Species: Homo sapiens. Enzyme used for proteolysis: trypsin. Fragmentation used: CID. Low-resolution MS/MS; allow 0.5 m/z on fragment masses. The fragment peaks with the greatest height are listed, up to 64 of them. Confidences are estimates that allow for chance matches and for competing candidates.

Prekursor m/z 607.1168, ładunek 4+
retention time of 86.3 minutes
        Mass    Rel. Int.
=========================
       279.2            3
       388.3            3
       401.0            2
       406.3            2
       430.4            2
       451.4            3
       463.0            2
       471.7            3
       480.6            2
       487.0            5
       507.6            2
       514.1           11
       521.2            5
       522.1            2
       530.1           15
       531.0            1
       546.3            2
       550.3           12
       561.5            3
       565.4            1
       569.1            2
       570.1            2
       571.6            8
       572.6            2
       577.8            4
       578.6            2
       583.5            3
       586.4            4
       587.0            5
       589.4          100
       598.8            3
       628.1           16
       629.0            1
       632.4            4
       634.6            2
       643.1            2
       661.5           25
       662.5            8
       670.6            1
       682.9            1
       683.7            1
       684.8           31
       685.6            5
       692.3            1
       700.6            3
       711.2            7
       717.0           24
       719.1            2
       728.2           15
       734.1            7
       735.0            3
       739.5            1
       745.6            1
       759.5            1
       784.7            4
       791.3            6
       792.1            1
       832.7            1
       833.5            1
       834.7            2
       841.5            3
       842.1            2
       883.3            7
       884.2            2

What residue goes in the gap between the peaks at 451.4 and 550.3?
The step is 98.9; valine (V) has residue mass 99.1 and matches it.

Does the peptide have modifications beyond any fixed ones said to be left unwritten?
Yes, specifically a TMTpro tag on K3 and a TMTpro tag on K16.

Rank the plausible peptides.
{"DLK(+304.21)PSNVLLDPELHVK(+304.21)": 0.99}

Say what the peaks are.
451.4 = y1, 514.1 = y6(2+), 530.1 = b7(2+), 550.3 = y2, 586.4 = b8(2+), 589.4 = y13(3+), 628.1 = y8(2+), 643.1 = b9(2+), 661.5 = b3, 662.5 = b3 iso1, 684.8 = y9(2+), 700.6 = b10(2+), 734.1 = y10(2+), 834.7 = y12(2+)

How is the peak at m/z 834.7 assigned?
The m/z 834.7 peak is y12(2+), meaning the last 12 residues (SNVLLDPELHVK), charge 2+.